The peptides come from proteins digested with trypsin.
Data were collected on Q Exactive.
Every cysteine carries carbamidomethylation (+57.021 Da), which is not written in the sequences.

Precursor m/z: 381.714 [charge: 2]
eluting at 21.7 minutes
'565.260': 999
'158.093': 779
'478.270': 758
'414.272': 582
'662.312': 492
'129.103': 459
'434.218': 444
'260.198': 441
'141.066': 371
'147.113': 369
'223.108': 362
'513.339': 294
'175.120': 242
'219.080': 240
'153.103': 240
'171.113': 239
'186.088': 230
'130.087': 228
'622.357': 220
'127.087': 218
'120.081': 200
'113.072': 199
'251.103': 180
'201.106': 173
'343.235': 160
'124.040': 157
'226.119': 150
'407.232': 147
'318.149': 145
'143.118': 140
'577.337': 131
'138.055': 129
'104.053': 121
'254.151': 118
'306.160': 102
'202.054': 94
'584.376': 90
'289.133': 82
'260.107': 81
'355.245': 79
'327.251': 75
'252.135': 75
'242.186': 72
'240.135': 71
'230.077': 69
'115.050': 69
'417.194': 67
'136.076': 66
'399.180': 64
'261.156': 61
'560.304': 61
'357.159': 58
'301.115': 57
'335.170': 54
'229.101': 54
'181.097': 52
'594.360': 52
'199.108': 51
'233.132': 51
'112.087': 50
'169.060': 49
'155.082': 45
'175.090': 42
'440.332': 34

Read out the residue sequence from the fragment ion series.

The precursor m/z of 381.714 at charge 2+ translates to a neutral mass of 761.413 Da.

The y-ion series, read from the C-terminus, with a start of 19.018 (water plus a proton):
y1 147.113: +128.095 = K
y2 260.198: +113.085 = L/I
y3 407.232: +147.034 = M(+15.99)
y4 478.270: +71.038 = A
y5 577.337: +99.067 = V
Subtracting the last y ion from MH+: 185.08 = a mass that would fit A + N, or G + Q

Together the steps give (185.08 Da)VAM[Oxidation]LK, with each open stretch written as its mass. L = Leu or Ile.

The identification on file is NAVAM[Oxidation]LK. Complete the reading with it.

- NA: calculated 185.080, observed 185.08
Whole peptide: calculated 761.411 Da, measured 761.413.

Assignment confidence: 99%
Ions assigned: a2 at 158.09, y4 at 478.27, y4-64 at 414.27, y1-18 at 129.10, y2 at 260.20, y1 at 147.11, y5-64 at 513.34, b2 at 186.09, y1-17 at 130.09, y3-64 at 343.24, y3 at 407.23, int(VAM[Oxidation]) at 318.15, y5 at 577.34, imm M at 104.05, y6-64 at 584.38, y2-18 at 242.19, b2-17 at 169.06